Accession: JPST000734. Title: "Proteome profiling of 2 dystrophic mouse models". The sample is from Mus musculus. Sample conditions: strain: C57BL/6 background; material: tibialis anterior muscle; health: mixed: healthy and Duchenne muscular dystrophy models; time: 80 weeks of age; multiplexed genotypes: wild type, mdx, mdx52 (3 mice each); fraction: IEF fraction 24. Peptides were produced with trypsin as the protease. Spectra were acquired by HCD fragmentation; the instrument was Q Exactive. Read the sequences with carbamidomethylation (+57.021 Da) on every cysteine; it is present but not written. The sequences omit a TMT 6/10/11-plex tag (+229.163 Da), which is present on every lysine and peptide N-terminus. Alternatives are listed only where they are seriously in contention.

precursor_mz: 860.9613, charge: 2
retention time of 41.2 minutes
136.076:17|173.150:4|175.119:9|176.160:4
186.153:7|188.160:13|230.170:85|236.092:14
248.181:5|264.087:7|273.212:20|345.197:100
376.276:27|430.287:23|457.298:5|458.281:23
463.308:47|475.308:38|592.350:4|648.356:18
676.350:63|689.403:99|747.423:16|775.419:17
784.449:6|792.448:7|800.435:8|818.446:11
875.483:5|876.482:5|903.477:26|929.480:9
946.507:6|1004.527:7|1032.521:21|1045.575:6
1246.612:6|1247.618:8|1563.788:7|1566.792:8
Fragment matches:
  376.276 y1
  463.308 y2
  592.350 y3
  689.403 y4
  818.446 y5
  946.507 y6
  1045.575 y7
  345.197 b1
  458.281 b2
  676.350 b3
  775.419 b4
  903.477 b5
  1032.521 b6
  800.435 y5-H2O
  929.480 y6-NH3
  1246.612 y8-NH3
  430.287 a2
  648.356 a3
  747.423 a4
  875.483 a5
  1004.527 a6
  230.170 tag ion
  876.482 a5 13C
  1247.618 y8-NH3 13C
Match: DIW(diox)VQEPESK
Match confidence: 0.90
Modifications: dioxidation on W3
Theoretical neutral mass: 1719.9085 Da
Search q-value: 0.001
Protein's organism: Mus musculus
Order taken from the database: none